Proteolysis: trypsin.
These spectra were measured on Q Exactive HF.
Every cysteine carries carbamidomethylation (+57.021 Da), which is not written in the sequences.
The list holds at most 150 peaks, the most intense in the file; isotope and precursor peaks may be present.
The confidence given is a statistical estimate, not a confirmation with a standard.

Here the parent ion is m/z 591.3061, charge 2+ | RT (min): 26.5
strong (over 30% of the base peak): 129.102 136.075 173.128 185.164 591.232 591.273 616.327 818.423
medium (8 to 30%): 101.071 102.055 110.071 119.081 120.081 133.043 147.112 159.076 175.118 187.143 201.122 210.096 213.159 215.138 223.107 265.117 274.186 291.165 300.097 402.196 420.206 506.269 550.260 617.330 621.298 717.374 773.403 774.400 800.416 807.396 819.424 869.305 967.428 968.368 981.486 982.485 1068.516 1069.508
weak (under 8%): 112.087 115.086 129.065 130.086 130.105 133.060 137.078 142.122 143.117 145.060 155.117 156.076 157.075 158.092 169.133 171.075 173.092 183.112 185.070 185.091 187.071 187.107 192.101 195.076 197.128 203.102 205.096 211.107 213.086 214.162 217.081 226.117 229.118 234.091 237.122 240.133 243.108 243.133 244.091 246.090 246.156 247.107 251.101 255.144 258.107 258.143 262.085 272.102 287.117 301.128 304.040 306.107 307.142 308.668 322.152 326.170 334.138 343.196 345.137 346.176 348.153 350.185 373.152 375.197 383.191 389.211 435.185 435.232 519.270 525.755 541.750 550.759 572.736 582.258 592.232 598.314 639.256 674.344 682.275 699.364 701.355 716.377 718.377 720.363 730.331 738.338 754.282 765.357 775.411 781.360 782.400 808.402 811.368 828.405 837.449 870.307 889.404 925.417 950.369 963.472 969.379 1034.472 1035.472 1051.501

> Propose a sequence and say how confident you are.
LSYTTPVEGSK (99%)

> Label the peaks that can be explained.
102.055 immonium E | 129.102 y1-H2O | 130.086 y1-NH3 | 130.105 y1-H2O 13C | 136.075 immonium Y | 137.078 immonium Y 13C | 147.112 y1 | 173.128 a2 | 183.112 b2-H2O | 201.122 b2 | 291.165 y3 | 308.668 y6(2+) | 326.170 internal-PVE | 346.176 b3-H2O | 350.185 y7-H2O(2+) | 383.191 internal-PVEG | 402.196 y4-H2O | 420.206 y4 | 519.270 y5 | 525.755 y10-H2O(2+) | 598.314 y6-H2O | 616.327 y6 | 617.330 y6 13C | 699.364 y7-H2O | 717.374 y7 | 718.377 y7 13C | 800.416 y8-H2O | 818.423 y8 | 819.424 y8 13C | 963.472 y9-H2O | 981.486 y9 | 982.485 y9 13C | 1068.516 y10